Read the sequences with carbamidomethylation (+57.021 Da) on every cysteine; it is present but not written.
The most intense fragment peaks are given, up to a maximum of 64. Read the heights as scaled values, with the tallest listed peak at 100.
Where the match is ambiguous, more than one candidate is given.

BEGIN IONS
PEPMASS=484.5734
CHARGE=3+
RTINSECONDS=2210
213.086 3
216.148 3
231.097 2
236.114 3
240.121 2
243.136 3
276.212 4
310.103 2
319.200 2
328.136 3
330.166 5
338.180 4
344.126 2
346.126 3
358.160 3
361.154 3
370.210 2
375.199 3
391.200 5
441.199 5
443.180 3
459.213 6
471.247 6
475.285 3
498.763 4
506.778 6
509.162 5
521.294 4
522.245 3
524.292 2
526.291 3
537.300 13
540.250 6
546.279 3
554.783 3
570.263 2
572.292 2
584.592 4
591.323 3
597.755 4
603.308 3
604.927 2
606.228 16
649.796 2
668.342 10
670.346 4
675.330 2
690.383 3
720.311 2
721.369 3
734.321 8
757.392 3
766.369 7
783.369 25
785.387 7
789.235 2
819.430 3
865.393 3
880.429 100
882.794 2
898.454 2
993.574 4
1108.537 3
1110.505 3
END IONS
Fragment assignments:
m/z 537.300: y4
m/z 668.342: y5
m/z 783.369: y6
m/z 880.429: y7
m/z 1108.537: y9
m/z 243.136: b2
m/z 459.213: b4
m/z 572.292: b5
m/z 441.199: b4-H2O
m/z 766.369: b7-H2O
m/z 213.086: PD internal
m/z 231.097: ET internal
m/z 330.166: TDI internal
m/z 344.126: PDM internal
m/z 346.126: ETD internal
m/z 391.200: FDK internal
m/z 734.321: PDMFDK internal
Sequence: LETDIPDMFDKK (very strong, 99%)
Mods: none; Formula: C64H102N14O22S; Bond coverage: 7 of 11; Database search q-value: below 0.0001; Order taken from the database: L1-E2, F9-K12

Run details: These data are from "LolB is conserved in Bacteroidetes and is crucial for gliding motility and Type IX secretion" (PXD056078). Sampled organism(s): Flavobacterium johnsoniae. The sample was digested using trypsin. Instrument for these spectra: timsTOF Pro.